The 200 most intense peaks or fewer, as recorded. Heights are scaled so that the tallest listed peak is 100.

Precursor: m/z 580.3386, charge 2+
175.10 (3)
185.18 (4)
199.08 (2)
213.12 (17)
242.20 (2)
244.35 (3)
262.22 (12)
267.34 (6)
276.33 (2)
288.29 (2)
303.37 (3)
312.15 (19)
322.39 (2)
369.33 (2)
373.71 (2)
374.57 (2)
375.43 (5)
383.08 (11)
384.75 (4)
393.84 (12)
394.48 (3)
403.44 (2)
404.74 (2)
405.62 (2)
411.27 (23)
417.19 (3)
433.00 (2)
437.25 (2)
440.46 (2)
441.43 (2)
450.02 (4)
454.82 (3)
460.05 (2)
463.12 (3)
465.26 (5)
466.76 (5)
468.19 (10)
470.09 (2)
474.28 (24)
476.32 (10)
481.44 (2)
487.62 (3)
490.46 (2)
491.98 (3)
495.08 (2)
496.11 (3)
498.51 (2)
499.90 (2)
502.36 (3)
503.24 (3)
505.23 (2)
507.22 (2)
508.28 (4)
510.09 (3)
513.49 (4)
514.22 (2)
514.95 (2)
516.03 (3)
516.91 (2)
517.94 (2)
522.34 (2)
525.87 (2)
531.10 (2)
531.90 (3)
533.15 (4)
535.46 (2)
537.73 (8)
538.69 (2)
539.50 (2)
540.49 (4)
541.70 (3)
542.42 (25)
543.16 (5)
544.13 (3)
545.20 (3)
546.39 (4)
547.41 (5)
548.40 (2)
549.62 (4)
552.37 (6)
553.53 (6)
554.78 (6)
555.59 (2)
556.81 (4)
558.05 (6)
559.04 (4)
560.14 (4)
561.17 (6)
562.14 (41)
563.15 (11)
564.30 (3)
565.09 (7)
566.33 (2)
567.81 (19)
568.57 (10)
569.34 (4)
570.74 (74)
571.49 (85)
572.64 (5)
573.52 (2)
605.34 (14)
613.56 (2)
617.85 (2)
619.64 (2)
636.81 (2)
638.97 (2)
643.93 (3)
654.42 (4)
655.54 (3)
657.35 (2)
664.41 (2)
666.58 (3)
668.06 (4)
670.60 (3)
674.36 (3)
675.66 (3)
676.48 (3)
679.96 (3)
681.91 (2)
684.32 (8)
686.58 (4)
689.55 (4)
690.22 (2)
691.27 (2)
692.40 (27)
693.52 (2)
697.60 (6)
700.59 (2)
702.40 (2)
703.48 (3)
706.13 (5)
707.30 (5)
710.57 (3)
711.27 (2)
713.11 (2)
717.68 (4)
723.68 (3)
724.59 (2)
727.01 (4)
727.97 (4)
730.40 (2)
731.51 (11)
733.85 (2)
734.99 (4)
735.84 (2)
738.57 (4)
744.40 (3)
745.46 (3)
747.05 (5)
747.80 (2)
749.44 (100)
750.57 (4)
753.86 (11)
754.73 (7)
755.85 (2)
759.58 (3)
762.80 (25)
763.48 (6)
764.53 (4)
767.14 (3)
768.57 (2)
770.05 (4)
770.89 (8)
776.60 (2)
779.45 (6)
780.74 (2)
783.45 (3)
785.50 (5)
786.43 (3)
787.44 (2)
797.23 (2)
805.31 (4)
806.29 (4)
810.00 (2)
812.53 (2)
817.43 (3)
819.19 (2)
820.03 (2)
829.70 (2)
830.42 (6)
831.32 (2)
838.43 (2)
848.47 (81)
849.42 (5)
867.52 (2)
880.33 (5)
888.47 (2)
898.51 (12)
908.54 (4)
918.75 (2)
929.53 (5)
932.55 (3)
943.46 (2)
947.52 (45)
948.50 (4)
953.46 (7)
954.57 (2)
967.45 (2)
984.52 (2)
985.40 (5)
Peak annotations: [(175.10, "y1 +R"), (262.22, "y2 +S"), (476.32, "y4 +TL"), (605.34, "y5 +E"), (692.40, "y6 +S"), (749.44, "y7 +G"), (848.47, "y8 +V"), (947.52, "y9 +V"), (474.28, "y9++"), (213.12, "b2 +VL"), (312.15, "b3 +V"), (411.27, "b4 +V"), (468.19, "b5 +G"), (684.32, "b7 +SE"), (785.50, "b8 +T"), (898.51, "b9 +L"), (674.36, "y6-H2O"), (830.42, "y8-H2O"), (929.53, "y9-H2O"), (185.18, "a2"), (571.49, "precursor-H2O++"), (693.52, "y6 M+1"), (750.57, "y7 M+1"), (786.43, "b8 M+1"), (831.32, "y8-H2O M+1"), (849.42, "y8 M+1"), (948.50, "y9 M+1")]
Peptide: VLVVGSETLSR, 0.99
Molecular formula: C50H90N14O17
Precursor error: +1.6 ppm
Share of listed intensity explained: 41%
Bond coverage: 9 of 10
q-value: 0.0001
Precursor neutral mass: 1158.663 Da
Residues the ladder does not order: V1-L2

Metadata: The peptides result from digestion with trypsin. Expect fragment mass errors of up to 0.5 m/z.